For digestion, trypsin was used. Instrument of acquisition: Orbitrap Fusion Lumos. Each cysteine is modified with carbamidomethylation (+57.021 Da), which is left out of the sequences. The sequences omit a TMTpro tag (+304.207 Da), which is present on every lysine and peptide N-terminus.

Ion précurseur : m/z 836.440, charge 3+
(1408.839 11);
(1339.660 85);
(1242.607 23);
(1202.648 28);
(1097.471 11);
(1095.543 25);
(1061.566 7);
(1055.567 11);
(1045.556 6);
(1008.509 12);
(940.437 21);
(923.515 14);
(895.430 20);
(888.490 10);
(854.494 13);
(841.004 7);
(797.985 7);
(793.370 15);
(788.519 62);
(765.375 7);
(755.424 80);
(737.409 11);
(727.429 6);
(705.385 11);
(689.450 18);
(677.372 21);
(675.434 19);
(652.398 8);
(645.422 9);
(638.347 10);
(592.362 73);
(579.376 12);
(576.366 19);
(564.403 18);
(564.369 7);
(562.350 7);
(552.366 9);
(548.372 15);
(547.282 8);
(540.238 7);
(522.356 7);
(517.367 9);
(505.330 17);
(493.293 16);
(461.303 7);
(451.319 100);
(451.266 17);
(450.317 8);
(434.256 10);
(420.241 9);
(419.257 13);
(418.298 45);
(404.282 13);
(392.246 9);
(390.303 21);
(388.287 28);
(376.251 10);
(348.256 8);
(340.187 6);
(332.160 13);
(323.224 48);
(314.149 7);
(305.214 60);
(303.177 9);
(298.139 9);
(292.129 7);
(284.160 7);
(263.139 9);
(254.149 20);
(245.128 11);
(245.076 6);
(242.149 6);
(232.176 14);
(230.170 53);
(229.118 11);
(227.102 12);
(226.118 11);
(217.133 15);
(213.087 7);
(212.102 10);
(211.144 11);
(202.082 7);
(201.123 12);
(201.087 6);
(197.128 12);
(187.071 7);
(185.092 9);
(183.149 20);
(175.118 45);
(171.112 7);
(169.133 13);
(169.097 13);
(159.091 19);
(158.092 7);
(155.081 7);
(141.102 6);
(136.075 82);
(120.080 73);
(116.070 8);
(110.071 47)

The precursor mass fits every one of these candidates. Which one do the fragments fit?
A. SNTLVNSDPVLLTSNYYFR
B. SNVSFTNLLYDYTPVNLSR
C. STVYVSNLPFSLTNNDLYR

Candidate C. Matched b and y ion counts: 3 for A, 2 for B and 13 for C.

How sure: 99%
Identified fragments: 120.080 -> F immonium, 136.075 -> Y immonium, 158.092 -> y1-NH3, 175.118 -> y1, 305.214 -> tag ion, 332.160 -> y5-NH3++, 392.246 -> b1, 451.266 -> y3, 493.293 -> b2, 564.369 -> a3, 592.362 -> b3, 727.429 -> a4, 737.409 -> b4-H2O, 755.424 -> b4, 854.494 -> b5, 895.430 -> y7, 923.515 -> b6-H2O, 1008.509 -> y8, 1055.567 -> b7, 1095.543 -> y9, 1242.607 -> y10, 1339.660 -> y11